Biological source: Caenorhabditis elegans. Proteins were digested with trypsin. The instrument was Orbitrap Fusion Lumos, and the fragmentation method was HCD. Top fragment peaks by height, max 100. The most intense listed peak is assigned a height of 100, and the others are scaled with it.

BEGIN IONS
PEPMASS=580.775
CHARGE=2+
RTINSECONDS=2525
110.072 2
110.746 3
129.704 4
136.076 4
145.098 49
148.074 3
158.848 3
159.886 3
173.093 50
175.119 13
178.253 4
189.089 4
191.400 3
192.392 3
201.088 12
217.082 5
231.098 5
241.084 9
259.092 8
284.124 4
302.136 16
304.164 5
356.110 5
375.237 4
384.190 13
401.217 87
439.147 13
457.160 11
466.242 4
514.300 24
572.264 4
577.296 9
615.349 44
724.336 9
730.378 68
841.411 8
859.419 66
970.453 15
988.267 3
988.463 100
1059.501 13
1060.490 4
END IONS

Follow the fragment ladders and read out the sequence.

Precursor m/z 580.775 at 2+ works out to 1159.535 Da neutral mass.

With water plus a proton (19.018) as the starting point, the y ladder from the C-terminus reads:
y1 175.119: +156.101 = R
y2 304.164: +129.045 = E
y3 401.217: +97.053 = P
y4 514.300: +113.083 = L/I
y5 615.349: +101.049 = T
y6 730.378: +115.029 = D
y7 859.419: +129.041 = E
y8 988.463: +129.044 = E
y9 1059.501: +71.038 = A
Spacing between the final y ion and MH+: 101.04 = T

b ladder as read from the N-terminus, with a proton (1.007) as the base:
b2 173.093: +172.086 = a gap that may be A + T (this step gives no order)
b3 302.136: +129.043 = E

The matched sequence, TAEEDTLPER, has a theoretical mass of 1159.536 Da. Telling L from I takes more than these masses.

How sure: 99%
Annotated peaks: 145.098 (a2), 173.093 (b2), 175.119 (y1), 189.089 (int. DT-CO), 201.088 (int. AE), 217.082 (int. DT), 231.098 (int. EE-CO), 241.084 (int. EE-H2O), 259.092 (int. EE), 284.124 (b3-H2O), 302.136 (b3), 304.164 (y2), 384.190 (y3-NH3), 401.217 (y3), 514.300 (y4), 572.264 (parent-NH3++), 615.349 (y5), 730.378 (y6), 841.411 (y7-H2O), 859.419 (y7), 970.453 (y8-H2O), 988.463 (y8), 1059.501 (y9)